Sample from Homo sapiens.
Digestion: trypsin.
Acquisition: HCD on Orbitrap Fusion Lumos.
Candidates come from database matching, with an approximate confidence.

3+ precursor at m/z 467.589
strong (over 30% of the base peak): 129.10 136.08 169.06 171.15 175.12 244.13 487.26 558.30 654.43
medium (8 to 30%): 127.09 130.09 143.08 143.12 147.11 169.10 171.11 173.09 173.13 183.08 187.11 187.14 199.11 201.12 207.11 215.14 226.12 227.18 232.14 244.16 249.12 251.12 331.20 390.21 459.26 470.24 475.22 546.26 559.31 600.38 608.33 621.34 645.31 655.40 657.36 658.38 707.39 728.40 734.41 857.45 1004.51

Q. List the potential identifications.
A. VVPTFEAVAPQSR - 99%

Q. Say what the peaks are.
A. 487.26: y4 | 171.15: a2 | 175.12: y1 | 558.30: y5 | 244.13: y4^2 | 475.22: int PTFE | 1004.51: y9 | 728.40: y7 | 390.21: y3 | 857.45: y8 | 470.24: y4-NH3 | 657.36: y6